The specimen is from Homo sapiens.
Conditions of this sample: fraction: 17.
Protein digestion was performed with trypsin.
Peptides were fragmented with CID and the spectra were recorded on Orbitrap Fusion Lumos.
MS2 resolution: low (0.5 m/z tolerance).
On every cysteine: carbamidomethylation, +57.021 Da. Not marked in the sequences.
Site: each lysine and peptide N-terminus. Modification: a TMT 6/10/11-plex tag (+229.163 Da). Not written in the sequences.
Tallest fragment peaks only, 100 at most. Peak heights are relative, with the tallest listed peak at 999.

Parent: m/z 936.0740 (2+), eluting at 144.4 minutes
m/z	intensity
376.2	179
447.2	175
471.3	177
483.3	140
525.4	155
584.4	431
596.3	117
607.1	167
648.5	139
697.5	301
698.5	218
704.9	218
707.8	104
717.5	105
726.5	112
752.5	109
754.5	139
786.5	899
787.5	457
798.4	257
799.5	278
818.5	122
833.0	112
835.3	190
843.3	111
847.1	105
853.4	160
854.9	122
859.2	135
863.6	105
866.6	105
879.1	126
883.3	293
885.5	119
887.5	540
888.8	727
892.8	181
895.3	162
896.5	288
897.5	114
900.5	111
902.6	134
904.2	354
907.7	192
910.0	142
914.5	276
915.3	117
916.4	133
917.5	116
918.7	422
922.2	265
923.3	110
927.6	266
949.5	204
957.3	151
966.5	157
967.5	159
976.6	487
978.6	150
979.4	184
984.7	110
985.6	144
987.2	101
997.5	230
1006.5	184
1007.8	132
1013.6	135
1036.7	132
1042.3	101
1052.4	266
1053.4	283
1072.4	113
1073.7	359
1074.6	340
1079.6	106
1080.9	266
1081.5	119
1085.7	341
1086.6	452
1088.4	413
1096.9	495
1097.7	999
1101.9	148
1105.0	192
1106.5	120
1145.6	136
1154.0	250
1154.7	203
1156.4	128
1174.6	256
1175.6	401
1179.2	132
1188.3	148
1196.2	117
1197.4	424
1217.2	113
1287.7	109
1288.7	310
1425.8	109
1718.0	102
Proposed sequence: LQLLTWTPLEAK
Match confidence: confident
Could also be: nothing close
PTMs: only the fixed ones
Monoisotopic mass: 1870.1334 Da
Error: +0.0 ppm
Explained intensity: 21%
Taxon: Homo sapiens
Precursor neutral mass: 1870.133 Da
Peak annotations:
y5	786.5
y6	887.5
y5 13C	787.5
b3	584.4
y7	1073.7
b7	1085.7
b4	697.5
b5	798.4
y8	1174.6
y1	376.2
b2	471.3
y2	447.2
b6	984.7
y9	1287.7